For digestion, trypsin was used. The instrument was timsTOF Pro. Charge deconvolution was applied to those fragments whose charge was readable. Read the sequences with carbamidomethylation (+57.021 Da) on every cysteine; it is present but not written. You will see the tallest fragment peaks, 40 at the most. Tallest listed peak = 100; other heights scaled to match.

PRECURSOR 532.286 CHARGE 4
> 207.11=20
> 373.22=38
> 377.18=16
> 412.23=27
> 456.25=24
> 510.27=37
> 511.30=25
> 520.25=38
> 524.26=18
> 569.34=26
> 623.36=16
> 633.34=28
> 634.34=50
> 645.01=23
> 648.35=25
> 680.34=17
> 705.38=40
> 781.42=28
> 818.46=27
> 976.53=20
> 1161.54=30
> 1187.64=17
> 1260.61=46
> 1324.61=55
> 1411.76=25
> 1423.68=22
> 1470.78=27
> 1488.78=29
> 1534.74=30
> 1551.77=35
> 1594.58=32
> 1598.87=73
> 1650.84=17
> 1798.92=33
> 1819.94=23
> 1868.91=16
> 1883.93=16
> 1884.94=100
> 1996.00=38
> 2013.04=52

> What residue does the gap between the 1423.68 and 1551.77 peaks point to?
The match is lysine (K): gap 128.09, residue mass 128.09.

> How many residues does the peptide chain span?
Number of residues: 17.

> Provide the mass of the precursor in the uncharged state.
The calculation (m/z − 1.00728) × 4 returns 2125.115 Da.

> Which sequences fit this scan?
IKSFVKVYNYNHLM[Oxidation]PTR
Confidence: 0.99

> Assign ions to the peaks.
373.22 [y3], 520.25 [y4], 633.34 [y5], 524.26 [y8^2], 1161.54 [y9], 1324.61 [y10], 1423.68 [y11], 1551.77 [y12], 1650.84 [y13], 1884.94 [y15], 2013.04 [y16], 456.25 [y4-64], 569.34 [y5-64], 1260.61 [y10-64], 1534.74 [y12-17], 1996.00 [y16-17], 377.18 [int. VYN]

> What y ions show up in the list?
y3, y4, y5, y8, y9, y10, y11, y12, y13, y15 and y16.